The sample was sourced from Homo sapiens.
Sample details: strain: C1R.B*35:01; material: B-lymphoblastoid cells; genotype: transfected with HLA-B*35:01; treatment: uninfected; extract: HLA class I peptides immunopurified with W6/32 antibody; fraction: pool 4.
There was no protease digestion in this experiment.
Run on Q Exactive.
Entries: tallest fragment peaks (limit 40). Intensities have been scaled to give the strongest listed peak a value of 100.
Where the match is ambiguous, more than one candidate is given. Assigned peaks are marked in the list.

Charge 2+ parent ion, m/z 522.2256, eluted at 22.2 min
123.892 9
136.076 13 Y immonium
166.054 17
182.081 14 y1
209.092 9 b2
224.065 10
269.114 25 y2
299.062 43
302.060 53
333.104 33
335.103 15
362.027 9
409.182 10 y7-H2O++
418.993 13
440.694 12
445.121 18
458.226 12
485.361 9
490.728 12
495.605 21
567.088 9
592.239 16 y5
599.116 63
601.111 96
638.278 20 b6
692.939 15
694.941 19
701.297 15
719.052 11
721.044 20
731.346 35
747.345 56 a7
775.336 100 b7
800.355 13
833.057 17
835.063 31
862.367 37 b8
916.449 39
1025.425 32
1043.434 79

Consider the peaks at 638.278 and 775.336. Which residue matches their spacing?
The difference is 137.058, which corresponds to histidine (H), residue mass 137.059.

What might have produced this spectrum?
[Gln->pyro-Glu]-QPDKGEHSY, 0.99

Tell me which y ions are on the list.
y1, y2 and y5.

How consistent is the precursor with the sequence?
With a calculated m/z of 522.2251, the error comes to +1.0 ppm.

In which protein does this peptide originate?
Target of EGR1 protein 1 (TOE1, Q96GM8), residues 108 to 116.

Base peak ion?
m/z 775.336 is b7: the first 7 residues (QPDKGEH), charge 1+.